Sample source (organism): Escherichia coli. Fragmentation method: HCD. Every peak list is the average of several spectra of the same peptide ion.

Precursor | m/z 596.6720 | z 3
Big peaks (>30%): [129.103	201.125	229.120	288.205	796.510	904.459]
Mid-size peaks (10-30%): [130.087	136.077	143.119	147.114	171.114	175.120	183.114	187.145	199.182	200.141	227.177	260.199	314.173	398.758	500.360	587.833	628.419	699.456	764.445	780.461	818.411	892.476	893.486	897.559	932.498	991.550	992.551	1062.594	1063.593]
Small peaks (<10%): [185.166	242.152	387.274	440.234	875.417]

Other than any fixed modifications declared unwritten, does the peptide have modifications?
The answer is no.

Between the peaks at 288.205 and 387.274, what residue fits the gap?
Gap: 99.069 | Match: valine (V) | Residue mass: 99.068

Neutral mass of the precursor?
The expression (m/z − 1.00728) × 3 evaluates to 1786.994 Da.

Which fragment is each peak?
136.08 imm Y | 175.12 y1 | 201.13 a2 | 229.12 b2 | 288.21 y2 | 387.27 y3 | 398.76 y7^2+ | 500.36 y4 | 628.42 y5 | 699.46 y6 | 780.46 y14^2+ | 796.51 y7 | 897.56 y8

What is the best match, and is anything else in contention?
DLADKYGKTPAQIVIR (secure, 99%)

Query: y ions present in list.
y1, y2, y3, y4, y5, y6, y7, y8 and y14.

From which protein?
Methylglyoxal reductase DkgA (dkgA, Q46857), residues 204 to 219.

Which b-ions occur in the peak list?
b2.